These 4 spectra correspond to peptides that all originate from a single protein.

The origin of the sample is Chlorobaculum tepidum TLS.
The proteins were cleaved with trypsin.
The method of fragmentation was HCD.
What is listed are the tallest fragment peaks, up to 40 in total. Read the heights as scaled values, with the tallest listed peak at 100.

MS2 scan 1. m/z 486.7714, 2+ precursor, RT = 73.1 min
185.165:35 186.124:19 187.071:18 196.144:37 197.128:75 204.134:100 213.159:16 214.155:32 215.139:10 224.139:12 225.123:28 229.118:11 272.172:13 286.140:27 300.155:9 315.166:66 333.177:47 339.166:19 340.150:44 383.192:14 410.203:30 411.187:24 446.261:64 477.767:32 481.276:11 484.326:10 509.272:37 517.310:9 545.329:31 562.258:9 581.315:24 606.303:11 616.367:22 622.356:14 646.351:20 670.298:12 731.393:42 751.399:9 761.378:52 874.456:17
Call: QLDAVIEGK, probability 0.99
Explained peaks: y2 at 204.134; y3-H2O at 315.166; y4 at 446.261; y3 at 333.177; b3-NH3 at 340.150; y7 at 731.393; b5-H2O at 509.272; internal VI-CO at 185.165; prec-H2O++ at 477.767; a2 at 214.155; y5 at 545.329; b4-H2O at 410.203; b2-NH3 at 225.123; internal DAV at 286.140; b4-NH3 at 411.187; y6 at 616.367; y2-H2O at 186.124; b3-H2O at 339.166; internal DA at 187.071; internal VI at 213.159; b6-H2O at 622.356; b2-H2O at 224.139; internal LD at 229.118; internal LDA at 300.155; b7-H2O at 751.399

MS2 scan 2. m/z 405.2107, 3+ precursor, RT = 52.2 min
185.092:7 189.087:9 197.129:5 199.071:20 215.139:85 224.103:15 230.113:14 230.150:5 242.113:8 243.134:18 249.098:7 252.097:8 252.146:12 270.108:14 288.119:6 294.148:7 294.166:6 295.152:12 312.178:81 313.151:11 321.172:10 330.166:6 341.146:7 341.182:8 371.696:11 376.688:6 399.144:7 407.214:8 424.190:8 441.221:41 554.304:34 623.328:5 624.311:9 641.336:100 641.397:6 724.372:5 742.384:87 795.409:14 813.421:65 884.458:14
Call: LESAATSLEHR, probability 0.99
Explained peaks: y5 at 641.336; y6 at 742.384; a2 at 215.139; y2 at 312.178; y7 at 813.421; y3 at 441.221; y4 at 554.304; b2 at 243.134; y7-H2O at 795.409; internal SAA at 230.113; internal ESA-H2O at 270.108; y8 at 884.458; y2-NH3 at 295.152; y6++ at 371.696; y5++ at 321.172; y5-NH3 at 624.311; internal TS at 189.087; y7++ at 407.214; y3-NH3 at 424.190; internal ESA at 288.119; y2-H2O at 294.166; b3 at 330.166; y5-H2O at 623.328; y6-H2O at 724.372

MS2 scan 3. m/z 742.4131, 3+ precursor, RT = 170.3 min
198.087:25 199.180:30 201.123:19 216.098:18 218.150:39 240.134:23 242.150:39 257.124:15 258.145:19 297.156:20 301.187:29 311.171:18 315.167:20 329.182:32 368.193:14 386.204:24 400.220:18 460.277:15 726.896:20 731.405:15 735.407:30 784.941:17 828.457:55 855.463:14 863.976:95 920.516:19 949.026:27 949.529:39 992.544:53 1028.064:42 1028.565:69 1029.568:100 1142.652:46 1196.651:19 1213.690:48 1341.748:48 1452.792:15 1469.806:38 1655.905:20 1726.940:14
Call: AVASGIASVQQAIGQLRDEIAK, probability 0.99
Explained peaks: y9 at 1029.568; y16++ at 863.976; y20++ iso1 at 1028.565; y15++ at 828.457; y19++ at 992.544; y12 at 1341.748; y11 at 1213.690; y10 at 1142.652; y20++ at 1028.064; y2 at 218.150; y18++ iso1 at 949.529; b3 at 242.150; y13 at 1469.806; b4 at 329.182; y13++ at 735.407; a4 at 301.187; y18++ at 949.026; internal ASG-H2O at 198.087; b5 at 386.204; internal VAS-H2O at 240.134; y13-NH3++ at 726.896; internal SVQ at 315.167; internal SVQ-H2O at 297.156; y15 at 1655.905; y17++ at 920.516; internal VAS at 258.145; y2-NH3 at 201.123; internal ASG at 216.098; b4-H2O at 311.171; y14++ at 784.941; y4 at 460.277; internal QQ at 257.124; y6 at 731.405; y13-NH3 at 1452.792; y16-NH3++ at 855.463; y16 at 1726.940; b5-H2O at 368.193

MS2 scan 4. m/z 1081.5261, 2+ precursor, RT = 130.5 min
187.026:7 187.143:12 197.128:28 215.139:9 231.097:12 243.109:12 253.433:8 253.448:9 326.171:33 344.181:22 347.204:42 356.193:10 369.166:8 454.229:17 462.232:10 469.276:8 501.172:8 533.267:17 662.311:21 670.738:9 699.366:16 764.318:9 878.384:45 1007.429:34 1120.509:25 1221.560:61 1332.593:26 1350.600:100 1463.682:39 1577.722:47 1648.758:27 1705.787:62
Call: ITELGANIETLESEEADATR, probability 0.99
Explained peaks: y12 at 1350.600; y16 at 1705.787; y11 at 1221.560; y14 at 1577.722; y8 at 878.384; y3 at 347.204; y13 at 1463.682; y9 at 1007.429; b3-H2O at 326.171; b2-H2O at 197.128; y15 at 1648.758; y12-H2O at 1332.593; y10 at 1120.509; b3 at 344.181; y6 at 662.311; y5 at 533.267; b7 at 699.366; internal GAN at 243.109; internal TE at 231.097; a2 at 187.143; internal LGAN at 356.193; y4 at 462.232; b2 at 215.139

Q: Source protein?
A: Exonuclease SbcC (sbcC, Q8KDA7).

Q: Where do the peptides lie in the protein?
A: QLDAVIEGK (360-368), AVASGIASVQQAIGQLRDEIAK (446-467), ITELGANIETLESEEADATR (536-555), LESAATSLEHR (960-970).

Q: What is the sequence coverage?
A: In residues: 62 of 1222, or 5%.